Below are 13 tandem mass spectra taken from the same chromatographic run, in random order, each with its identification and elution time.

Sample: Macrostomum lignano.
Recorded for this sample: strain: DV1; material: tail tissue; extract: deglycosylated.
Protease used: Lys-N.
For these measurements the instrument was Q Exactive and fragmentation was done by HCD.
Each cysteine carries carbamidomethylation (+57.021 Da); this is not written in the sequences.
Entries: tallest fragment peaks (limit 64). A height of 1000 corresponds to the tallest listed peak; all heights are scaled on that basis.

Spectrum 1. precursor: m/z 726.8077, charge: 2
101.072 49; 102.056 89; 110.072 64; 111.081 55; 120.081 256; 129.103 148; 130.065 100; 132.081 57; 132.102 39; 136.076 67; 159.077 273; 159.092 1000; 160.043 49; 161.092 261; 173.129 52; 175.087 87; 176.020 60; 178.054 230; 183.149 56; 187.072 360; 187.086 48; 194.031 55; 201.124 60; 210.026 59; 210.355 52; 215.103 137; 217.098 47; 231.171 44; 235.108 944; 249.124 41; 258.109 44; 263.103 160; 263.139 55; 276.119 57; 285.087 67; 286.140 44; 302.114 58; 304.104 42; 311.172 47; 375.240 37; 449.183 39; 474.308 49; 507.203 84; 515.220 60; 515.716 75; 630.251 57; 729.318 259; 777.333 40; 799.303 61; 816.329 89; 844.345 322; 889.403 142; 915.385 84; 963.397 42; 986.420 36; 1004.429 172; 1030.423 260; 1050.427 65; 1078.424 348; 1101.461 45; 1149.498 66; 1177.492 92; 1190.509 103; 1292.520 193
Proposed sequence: DFWDGRDGEVDAA
Probability correct: 0.99
Matched peaks: 102.056 [imm. E], 120.081 [imm. F], 159.077 [int. GE-CO], 159.092 [imm. W], 161.092 [y2], 187.072 [int. GE], 215.103 [int. VD], 235.108 [a2], 258.109 [y3-H2O], 263.103 [b2], 276.119 [y3], 286.140 [int. GEV], 302.114 [int. WD], 449.183 [b3], 777.333 [b6], 889.403 [y9], 986.420 [y10-H2O], 1004.429 [y10], 1050.427 [a9], 1078.424 [b9], 1149.498 [a10], 1177.492 [b10], 1190.509 [y11], 1292.520 [b11]
RT (min): 42.0

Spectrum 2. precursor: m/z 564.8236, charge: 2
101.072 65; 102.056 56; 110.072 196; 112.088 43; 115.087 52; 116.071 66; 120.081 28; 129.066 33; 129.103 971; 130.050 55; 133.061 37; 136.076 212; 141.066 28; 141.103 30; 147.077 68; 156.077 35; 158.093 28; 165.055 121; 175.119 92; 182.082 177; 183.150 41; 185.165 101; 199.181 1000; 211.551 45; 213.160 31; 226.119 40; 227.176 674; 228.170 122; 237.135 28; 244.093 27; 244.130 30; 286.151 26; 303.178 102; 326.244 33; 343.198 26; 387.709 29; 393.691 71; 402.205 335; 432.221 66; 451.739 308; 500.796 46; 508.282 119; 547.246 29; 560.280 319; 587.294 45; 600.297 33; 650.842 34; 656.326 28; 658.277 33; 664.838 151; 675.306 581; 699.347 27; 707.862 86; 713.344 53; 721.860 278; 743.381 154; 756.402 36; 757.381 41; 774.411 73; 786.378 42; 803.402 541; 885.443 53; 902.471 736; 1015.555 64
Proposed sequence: IIVKDQERQ
Probability correct: 0.99
Matched peaks: 101.072 [imm. Q], 102.056 [imm. E], 112.088 [imm. R-NH3], 129.066 [y1-H2O], 130.050 [y1-NH3], 147.077 [y1], 185.165 [int. IV-CO], 199.181 [a2], 213.160 [int. IV], 227.176 [b2], 228.170 [int. VK], 244.093 [int. DQ], 244.130 [int. KD], 286.151 [y2-NH3], 303.178 [y2], 326.244 [b3], 343.198 [int. VKD], 393.691 [y6-NH3(2+)], 402.205 [y6(2+)], 432.221 [y3], 451.739 [y7(2+)], 508.282 [y8(2+)], 560.280 [y4], 658.277 [y5-NH3], 675.306 [y5], 786.378 [y6-NH3], 803.402 [y6], 885.443 [y7-NH3], 902.471 [y7], 1015.555 [y8]
RT (min): 16.5

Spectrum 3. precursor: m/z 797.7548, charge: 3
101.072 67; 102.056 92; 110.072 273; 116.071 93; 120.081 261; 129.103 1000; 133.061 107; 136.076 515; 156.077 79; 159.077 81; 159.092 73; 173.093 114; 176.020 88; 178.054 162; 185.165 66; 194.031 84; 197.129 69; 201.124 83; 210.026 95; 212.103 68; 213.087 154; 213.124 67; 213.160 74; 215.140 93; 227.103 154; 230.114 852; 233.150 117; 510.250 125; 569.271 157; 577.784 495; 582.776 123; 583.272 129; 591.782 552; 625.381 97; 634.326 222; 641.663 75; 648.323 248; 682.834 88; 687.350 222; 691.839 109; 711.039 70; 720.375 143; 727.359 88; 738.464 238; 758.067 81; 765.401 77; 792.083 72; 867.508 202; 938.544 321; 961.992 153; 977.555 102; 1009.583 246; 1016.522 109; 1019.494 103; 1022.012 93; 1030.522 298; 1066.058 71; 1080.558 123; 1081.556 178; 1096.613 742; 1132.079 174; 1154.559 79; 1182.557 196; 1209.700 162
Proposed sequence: KTFDREGQGYISAAELRHVLT
Probability correct: 0.99
Matched peaks: 101.072 [imm. Q], 102.056 [y1-H2O], 110.072 [imm. H], 120.081 [imm. F], 136.076 [imm. Y], 159.077 [int. SA], 185.165 [int. VL-CO], 201.124 [int. IS], 212.103 [int. SAA-H2O], 213.124 [b2-NH3], 213.160 [int. VL], 215.140 [y2-H2O], 230.114 [int. SAA], 233.150 [y2], 510.250 [b9(2+)], 582.776 [b10-H2O(2+)], 583.272 [b10-NH3(2+)], 591.782 [b10(2+)], 625.381 [y5], 648.323 [b11(2+)], 682.834 [b12-H2O(2+)], 691.839 [b12(2+)], 727.359 [b13(2+)], 738.464 [y6], 792.083 [precursor-NH3(3+)], 867.508 [y7], 938.544 [y8], 961.992 [b17(2+)], 1009.583 [y9], 1019.494 [b9], 1022.012 [b18-NH3(2+)], 1030.522 [b18(2+)], 1081.556 [y19(2+)], 1096.613 [y10], 1132.079 [y20(2+)], 1154.559 [a10], 1182.557 [b10], 1209.700 [y11]
RT (min): 38.9

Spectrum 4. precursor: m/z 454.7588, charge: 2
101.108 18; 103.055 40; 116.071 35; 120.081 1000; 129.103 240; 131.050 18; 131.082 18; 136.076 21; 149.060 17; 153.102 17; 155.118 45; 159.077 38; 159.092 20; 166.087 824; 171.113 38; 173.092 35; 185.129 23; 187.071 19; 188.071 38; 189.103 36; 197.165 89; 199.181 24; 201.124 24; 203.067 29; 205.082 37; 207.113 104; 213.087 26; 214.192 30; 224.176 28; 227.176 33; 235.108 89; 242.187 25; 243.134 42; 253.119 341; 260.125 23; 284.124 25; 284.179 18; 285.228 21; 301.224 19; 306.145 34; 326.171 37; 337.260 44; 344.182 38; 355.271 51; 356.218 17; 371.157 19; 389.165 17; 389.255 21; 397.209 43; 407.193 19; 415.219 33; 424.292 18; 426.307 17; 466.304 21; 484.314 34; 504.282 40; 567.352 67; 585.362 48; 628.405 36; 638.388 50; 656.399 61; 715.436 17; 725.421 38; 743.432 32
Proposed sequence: KLLETASF
Probability correct: 0.99
Matched peaks: 101.108 [a1], 120.081 [imm. F], 131.082 [int. AS-CO], 159.077 [int. AS], 166.087 [y1], 173.092 [int. TA], 199.181 [int. LL-CO], 214.192 [a2], 224.176 [b2-H2O], 227.176 [int. LL], 235.108 [y2-H2O], 242.187 [b2], 243.134 [int. LE], 253.119 [y2], 260.125 [int. TAS], 284.179 [b5-H2O(2+)], 306.145 [y3-H2O], 326.171 [int. LET-H2O], 337.260 [b3-H2O], 344.182 [int. LET], 355.271 [b3], 356.218 [int. LLE], 389.165 [int. ETAS], 407.193 [y4-H2O], 415.219 [int. LETA], 466.304 [b4-H2O], 484.314 [b4], 567.352 [b5-H2O], 585.362 [b5], 628.405 [a6], 638.388 [b6-H2O], 656.399 [b6], 715.436 [a7], 725.421 [b7-H2O], 743.432 [b7]
RT (min): 36.3

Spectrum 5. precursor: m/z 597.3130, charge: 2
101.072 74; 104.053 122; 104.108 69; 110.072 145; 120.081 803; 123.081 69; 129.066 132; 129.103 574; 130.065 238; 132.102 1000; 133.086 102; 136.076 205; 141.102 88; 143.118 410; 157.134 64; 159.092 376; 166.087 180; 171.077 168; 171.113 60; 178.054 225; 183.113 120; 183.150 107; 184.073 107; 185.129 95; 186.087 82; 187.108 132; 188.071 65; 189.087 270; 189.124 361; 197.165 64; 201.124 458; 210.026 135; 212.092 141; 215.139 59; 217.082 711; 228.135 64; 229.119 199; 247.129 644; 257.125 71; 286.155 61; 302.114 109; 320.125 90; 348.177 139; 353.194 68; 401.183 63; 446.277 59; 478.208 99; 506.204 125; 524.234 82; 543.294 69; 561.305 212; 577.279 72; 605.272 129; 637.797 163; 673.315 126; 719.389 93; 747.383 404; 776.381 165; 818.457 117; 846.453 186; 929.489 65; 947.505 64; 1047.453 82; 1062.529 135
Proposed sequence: KIGFDWVTDL
Probability correct: 0.99
Matched peaks: 120.081 [imm. F], 132.102 [y1], 159.092 [imm. W], 229.119 [y2-H2O], 247.129 [y2], 320.125 [int. GFD], 348.177 [y3], 401.183 [int. DWV], 446.277 [b4], 506.204 [int. GFDW], 543.294 [b5-H2O], 561.305 [b5], 719.389 [a6], 747.383 [b6], 818.457 [a7], 846.453 [b7], 929.489 [b8-H2O], 947.505 [b8], 1062.529 [b9]
RT (min): 56.6

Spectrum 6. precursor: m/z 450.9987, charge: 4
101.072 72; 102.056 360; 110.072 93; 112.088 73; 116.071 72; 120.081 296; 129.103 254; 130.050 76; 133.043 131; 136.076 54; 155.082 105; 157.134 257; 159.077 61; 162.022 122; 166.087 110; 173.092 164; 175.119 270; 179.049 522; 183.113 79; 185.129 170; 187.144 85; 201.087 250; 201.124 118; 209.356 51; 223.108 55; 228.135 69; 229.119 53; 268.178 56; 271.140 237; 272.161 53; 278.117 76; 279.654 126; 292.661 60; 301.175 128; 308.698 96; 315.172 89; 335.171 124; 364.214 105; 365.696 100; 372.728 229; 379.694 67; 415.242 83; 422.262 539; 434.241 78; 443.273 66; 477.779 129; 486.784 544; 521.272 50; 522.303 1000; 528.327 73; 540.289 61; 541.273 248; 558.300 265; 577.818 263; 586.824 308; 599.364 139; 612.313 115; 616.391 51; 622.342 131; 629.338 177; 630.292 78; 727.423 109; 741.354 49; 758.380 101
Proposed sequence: KRASDAEAEVQALTRR
Probability correct: 0.99
Matched peaks: 101.072 [imm. Q], 102.056 [imm. E], 112.088 [imm. R-NH3], 157.134 [int. AL-CO], 159.077 [int. AS], 173.092 [int. AE-CO], 175.119 [y1], 185.129 [int. AL], 201.087 [int. AE], 201.124 [int. EV-CO], 228.135 [int. VQ], 229.119 [int. EV], 268.178 [b2-NH3], 271.140 [b5-NH3(2+)], 279.654 [b5(2+)], 308.698 [y5(2+)], 315.172 [b6(2+)], 364.214 [y6-NH3(2+)], 372.728 [y6(2+)], 379.694 [b7(2+)], 415.242 [y3-NH3], 422.262 [y7(2+)], 443.273 [b4], 477.779 [y8-H2O(2+)], 486.784 [y8(2+)], 522.303 [y9(2+)], 528.327 [y4-NH3], 540.289 [b5-H2O], 541.273 [b5-NH3], 558.300 [b5], 577.818 [y10-H2O(2+)], 586.824 [y10(2+)], 599.364 [y5-NH3], 612.313 [b6-NH3], 616.391 [y5], 622.342 [y11(2+)], 629.338 [b6], 727.423 [y6-NH3], 741.354 [b7-NH3], 758.380 [b7]
RT (min): 28.2

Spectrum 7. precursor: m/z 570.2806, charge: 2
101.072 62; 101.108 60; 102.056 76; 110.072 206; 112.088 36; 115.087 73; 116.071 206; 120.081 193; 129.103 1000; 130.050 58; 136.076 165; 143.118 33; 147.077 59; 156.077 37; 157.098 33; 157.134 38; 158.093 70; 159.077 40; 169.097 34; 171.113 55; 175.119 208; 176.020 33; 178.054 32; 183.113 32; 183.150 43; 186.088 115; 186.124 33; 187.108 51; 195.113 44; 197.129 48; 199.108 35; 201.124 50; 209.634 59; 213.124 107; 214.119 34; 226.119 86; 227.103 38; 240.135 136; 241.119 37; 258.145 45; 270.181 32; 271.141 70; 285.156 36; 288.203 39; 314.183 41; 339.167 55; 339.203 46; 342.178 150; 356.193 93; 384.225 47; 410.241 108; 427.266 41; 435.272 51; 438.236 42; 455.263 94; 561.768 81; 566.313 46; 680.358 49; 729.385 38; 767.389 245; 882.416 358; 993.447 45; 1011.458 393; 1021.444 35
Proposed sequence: KEDSNMFLR
Probability correct: 0.99
Matched peaks: 101.108 [a1], 102.056 [imm. E], 112.088 [imm. R-NH3], 120.081 [imm. F], 158.093 [y1-NH3], 175.119 [y1], 240.135 [b2-H2O], 241.119 [b2-NH3], 258.145 [b2], 288.203 [y2], 435.272 [y3], 561.768 [precursor-NH3(2+)], 566.313 [y4], 680.358 [y5], 767.389 [y6], 882.416 [y7], 993.447 [y8-H2O], 1011.458 [y8]
RT (min): 28.1

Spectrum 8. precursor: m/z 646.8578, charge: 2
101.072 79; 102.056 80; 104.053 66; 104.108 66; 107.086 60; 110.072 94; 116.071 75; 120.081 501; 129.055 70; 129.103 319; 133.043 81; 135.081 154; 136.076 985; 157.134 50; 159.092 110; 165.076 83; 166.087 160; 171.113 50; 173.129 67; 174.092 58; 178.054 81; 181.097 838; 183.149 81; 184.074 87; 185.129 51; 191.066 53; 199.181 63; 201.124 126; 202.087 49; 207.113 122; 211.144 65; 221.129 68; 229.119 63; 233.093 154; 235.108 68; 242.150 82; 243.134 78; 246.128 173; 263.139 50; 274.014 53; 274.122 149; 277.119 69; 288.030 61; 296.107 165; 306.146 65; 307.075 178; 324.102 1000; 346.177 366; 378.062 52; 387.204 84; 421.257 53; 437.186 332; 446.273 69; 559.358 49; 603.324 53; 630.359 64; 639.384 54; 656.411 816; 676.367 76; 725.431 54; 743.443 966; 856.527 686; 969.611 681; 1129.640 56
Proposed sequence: YCLLSPLARSL
Probability correct: 0.99
Matched peaks: 133.043 [imm. C(cam)], 136.076 [imm. Y], 157.134 [int. LA-CO], 183.149 [int. PL-CO], 185.129 [int. LA], 201.124 [y2-H2O], 211.144 [int. PL], 246.128 [int. CL-CO], 274.122 [int. CL], 296.107 [a2], 324.102 [b2], 387.204 [int. CLL], 437.186 [b3], 446.273 [y4], 559.358 [y5], 639.384 [y6-NH3], 656.411 [y6], 725.431 [y7-H2O], 743.443 [y7], 856.527 [y8], 969.611 [y9], 1129.640 [y10]
RT (min): 50.7

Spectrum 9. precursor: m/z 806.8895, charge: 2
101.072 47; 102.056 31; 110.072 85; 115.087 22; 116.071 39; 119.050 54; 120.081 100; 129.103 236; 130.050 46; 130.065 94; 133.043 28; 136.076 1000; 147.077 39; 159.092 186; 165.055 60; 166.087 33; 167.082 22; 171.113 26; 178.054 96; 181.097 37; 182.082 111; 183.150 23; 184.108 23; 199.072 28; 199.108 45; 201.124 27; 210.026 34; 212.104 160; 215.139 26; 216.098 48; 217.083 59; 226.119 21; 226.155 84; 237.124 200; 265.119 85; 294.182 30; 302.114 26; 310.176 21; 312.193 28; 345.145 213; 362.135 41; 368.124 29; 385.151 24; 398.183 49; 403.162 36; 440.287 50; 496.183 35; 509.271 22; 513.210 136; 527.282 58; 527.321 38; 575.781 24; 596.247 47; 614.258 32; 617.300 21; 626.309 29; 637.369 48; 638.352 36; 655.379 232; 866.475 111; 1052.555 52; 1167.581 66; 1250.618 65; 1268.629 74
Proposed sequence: KPTLSQPNWDTYY
Probability correct: 0.99
Matched peaks: 101.072 [imm. Q], 136.076 [imm. Y], 159.092 [imm. W], 171.113 [int. PT-CO], 181.097 [int. PT-H2O], 182.082 [y1], 184.108 [int. PN-CO], 199.072 [int. DT-H2O], 199.108 [int. PT], 201.124 [int. LS], 212.104 [int. PN], 215.139 [int. TL], 216.098 [int. SQ], 217.083 [int. DT], 226.119 [int. QP], 226.155 [b2], 237.124 [int. TY-CO], 265.119 [int. TY], 294.182 [int. PTL-H2O], 302.114 [int. WD], 310.176 [b3-NH3], 312.193 [int. PTL], 345.145 [y2], 385.151 [int. WDT-H2O], 398.183 [int. PNW], 403.162 [int. WDT], 440.287 [b4], 513.210 [int. PNWD], 527.282 [int. PTLSQ], 527.321 [b5], 575.781 [b10-NH3(2+)], 614.258 [int. PNWDT], 626.309 [b11-NH3(2+)], 637.369 [b6-H2O], 638.352 [b6-NH3], 655.379 [b6], 866.475 [b8], 1052.555 [b9], 1167.581 [b10], 1250.618 [b11-H2O], 1268.629 [b11]
RT (min): 41.8

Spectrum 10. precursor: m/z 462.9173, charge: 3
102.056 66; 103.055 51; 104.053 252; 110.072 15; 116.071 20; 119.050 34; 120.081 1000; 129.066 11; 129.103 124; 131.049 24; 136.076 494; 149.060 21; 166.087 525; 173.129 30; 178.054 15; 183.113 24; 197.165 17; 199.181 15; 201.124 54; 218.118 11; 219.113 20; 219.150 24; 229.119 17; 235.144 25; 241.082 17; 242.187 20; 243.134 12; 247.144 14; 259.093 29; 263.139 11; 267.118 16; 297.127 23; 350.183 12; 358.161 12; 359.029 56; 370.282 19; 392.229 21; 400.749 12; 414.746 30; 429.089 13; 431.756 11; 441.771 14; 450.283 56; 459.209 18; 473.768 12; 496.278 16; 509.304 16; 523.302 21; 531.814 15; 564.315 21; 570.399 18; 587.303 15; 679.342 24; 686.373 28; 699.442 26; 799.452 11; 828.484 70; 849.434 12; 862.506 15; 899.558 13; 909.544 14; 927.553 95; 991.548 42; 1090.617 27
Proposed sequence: KIKSLEEVYMF
Probability correct: 0.99
Matched peaks: 102.056 [imm. E], 104.053 [imm. M], 120.081 [imm. F], 136.076 [imm. Y], 166.087 [y1], 173.129 [int. SL-CO], 183.113 [int. SL-H2O], 201.124 [int. SL], 229.119 [int. EV], 235.144 [int. VY-CO], 241.082 [int. EE-H2O], 242.187 [b2], 243.134 [int. LE], 259.093 [int. EE], 263.139 [int. VY], 297.127 [y2], 358.161 [int. EEV], 370.282 [b3], 414.746 [b7(2+)], 459.209 [int. SLEE], 570.399 [b5], 699.442 [b6], 828.484 [b7], 899.558 [a8], 909.544 [b8-H2O], 927.553 [b8], 1090.617 [b9]
RT (min): 43.8

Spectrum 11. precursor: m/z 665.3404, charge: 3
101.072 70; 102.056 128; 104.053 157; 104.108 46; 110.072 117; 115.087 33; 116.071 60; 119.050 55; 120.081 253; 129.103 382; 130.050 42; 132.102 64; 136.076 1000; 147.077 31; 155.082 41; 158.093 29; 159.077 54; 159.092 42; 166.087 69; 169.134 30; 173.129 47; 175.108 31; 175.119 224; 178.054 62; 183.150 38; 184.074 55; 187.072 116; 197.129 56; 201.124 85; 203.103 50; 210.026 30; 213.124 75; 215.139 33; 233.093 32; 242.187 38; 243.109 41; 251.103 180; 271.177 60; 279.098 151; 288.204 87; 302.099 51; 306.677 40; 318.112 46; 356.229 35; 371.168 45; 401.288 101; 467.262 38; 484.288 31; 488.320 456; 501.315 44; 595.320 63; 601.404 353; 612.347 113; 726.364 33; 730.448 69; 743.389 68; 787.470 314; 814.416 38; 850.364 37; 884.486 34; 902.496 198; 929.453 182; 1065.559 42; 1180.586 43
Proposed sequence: KLNQQMADYDGEISLLR
Probability correct: 0.99
Matched peaks: 101.072 [imm. Q], 102.056 [imm. E], 104.053 [imm. M], 136.076 [imm. Y], 158.093 [y1-NH3], 159.077 [int. AD-CO], 173.129 [int. IS-CO], 175.119 [y1], 187.072 [int. AD], 201.124 [int. IS], 242.187 [b2], 243.109 [int. NQ], 251.103 [int. DY-CO], 271.177 [y2-NH3], 279.098 [int. DY], 288.204 [y2], 302.099 [int. DGE], 306.677 [b5(2+)], 318.112 [int. MAD], 356.229 [b3], 371.168 [int. NQQ], 401.288 [y3], 467.262 [b4-NH3], 484.288 [b4], 488.320 [y4], 595.320 [b5-NH3], 601.404 [y5], 612.347 [b5], 726.364 [b6-NH3], 730.448 [y6], 743.389 [b6], 787.470 [y7], 884.486 [y8-H2O], 902.496 [y8], 929.453 [b8], 1065.559 [y9], 1180.586 [y10]
RT (min): 41.9

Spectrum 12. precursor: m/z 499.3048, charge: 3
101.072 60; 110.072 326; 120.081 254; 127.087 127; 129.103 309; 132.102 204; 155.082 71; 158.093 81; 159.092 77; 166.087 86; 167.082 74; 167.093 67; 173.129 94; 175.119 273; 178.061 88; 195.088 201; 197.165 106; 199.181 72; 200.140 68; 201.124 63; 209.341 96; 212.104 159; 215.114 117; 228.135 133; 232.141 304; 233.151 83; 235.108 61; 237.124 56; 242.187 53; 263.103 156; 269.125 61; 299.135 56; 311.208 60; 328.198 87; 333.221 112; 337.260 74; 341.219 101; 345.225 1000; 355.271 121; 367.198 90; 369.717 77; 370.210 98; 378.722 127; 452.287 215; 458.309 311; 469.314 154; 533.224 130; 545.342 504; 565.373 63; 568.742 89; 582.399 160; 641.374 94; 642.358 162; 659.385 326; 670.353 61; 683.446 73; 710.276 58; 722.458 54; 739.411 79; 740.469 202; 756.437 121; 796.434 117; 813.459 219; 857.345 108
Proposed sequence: KLINLTGPNSIIGR
Probability correct: 0.99
Matched peaks: 127.087 [int. GP-CO], 155.082 [int. GP], 158.093 [y1-NH3], 173.129 [int. SI-CO], 175.119 [y1], 200.140 [int. IN-CO], 201.124 [int. SI], 212.104 [int. PN], 215.114 [y2-NH3], 228.135 [int. IN], 232.141 [y2], 242.187 [b2], 269.125 [int. GPN], 299.135 [int. PNS], 328.198 [y3-NH3], 333.221 [b6-H2O(2+)], 337.260 [b3-H2O], 341.219 [int. LIN], 345.225 [y3], 355.271 [b3], 369.717 [y7-H2O(2+)], 370.210 [y7-NH3(2+)], 378.722 [y7(2+)], 452.287 [b4-NH3], 458.309 [y4], 469.314 [b4], 545.342 [y5], 565.373 [b5-NH3], 582.399 [b5], 641.374 [y6-H2O], 642.358 [y6-NH3], 659.385 [y6], 683.446 [b6], 722.458 [b7-H2O], 739.411 [y7-NH3], 740.469 [b7], 756.437 [y7], 796.434 [y8-NH3], 813.459 [y8]
RT (min): 39.9

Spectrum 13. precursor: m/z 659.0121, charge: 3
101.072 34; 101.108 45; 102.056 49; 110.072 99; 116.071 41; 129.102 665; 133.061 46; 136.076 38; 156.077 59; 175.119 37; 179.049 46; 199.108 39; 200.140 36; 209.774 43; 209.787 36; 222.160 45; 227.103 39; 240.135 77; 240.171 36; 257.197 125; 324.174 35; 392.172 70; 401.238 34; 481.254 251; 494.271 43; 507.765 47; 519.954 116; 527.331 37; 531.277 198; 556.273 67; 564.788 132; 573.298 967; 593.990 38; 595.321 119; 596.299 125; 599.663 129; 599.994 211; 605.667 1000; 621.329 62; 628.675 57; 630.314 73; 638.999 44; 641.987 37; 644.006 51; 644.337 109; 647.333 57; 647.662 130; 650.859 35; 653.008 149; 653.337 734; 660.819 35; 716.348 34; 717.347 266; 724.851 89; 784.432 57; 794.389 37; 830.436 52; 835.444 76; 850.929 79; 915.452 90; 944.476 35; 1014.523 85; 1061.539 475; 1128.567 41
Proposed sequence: KEIRQETENISVRGRC
Probability correct: 0.99
Matched peaks: 101.072 [imm. Q], 101.108 [a1], 102.056 [imm. E], 179.049 [y1], 240.135 [b2-H2O], 324.174 [y5(2+)], 392.172 [y3], 481.254 [y8(2+)], 507.765 [b8(2+)], 527.331 [b4], 556.273 [b9-NH3(2+)], 564.788 [b9(2+)], 573.298 [y14(3+)], 596.299 [y10(2+)], 621.329 [b10(2+)], 630.314 [y5-NH3], 653.008 [precursor-H2O(3+)], 653.337 [precursor-NH3(3+)], 660.819 [y11(2+)], 717.347 [y6-NH3], 724.851 [y12(2+)], 784.432 [b6], 794.389 [y13-NH3(2+)], 830.436 [y7-NH3], 850.929 [y14-NH3(2+)], 915.452 [y15-NH3(2+)], 944.476 [y8-NH3], 1014.523 [b8], 1128.567 [b9]
RT (min): 19.8